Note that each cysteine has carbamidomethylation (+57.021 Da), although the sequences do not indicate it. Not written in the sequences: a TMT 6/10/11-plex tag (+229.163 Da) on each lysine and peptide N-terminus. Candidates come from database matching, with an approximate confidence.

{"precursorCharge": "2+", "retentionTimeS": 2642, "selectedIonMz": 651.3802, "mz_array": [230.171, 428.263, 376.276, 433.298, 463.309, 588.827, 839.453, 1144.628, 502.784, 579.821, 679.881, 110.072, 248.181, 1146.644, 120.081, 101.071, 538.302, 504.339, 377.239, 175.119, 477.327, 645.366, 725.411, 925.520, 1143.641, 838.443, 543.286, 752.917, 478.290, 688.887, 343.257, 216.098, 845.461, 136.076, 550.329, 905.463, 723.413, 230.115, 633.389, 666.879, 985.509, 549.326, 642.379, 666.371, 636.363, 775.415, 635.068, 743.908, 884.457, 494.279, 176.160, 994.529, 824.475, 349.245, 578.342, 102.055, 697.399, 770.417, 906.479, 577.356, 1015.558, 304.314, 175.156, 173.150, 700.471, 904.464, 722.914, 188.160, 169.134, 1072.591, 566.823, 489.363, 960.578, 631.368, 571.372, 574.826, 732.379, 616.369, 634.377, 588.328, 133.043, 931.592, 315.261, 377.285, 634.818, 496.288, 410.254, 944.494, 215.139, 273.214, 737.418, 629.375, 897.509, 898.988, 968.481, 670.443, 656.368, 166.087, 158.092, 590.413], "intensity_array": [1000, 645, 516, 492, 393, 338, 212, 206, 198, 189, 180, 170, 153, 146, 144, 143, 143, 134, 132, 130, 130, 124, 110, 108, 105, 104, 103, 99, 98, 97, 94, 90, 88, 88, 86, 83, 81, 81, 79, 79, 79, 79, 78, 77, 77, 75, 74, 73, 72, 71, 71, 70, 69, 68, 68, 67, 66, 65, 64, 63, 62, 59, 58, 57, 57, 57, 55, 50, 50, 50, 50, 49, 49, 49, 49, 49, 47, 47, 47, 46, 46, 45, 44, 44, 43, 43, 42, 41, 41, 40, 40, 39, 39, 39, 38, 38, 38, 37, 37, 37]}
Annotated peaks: 120.08: imm. F | 230.17: tag ion | 349.25: a1 | 376.28: y1 | 377.24: b1 | 463.31: y2 | 478.29: b2 | 577.36: b3 | 578.34: y3 | 642.38: precursor-H2O++ | 725.41: y4 | 824.48: y5 | 839.45: b5 | 925.52: y6
Sequences that fit:
  FTVFN(deam)SK, 99%
Modified residues: deamidation on N5
Error: +2.0 ppm
Intensity explained: 28%
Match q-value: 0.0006
Protein match: Embigin (Emb, O88775)

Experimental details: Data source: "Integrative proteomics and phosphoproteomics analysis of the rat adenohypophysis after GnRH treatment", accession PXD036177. Source species: Rattus norvegicus. Proteins were proteolysed with trypsin. Instrument = Q Exactive HF; fragmentation = HCD.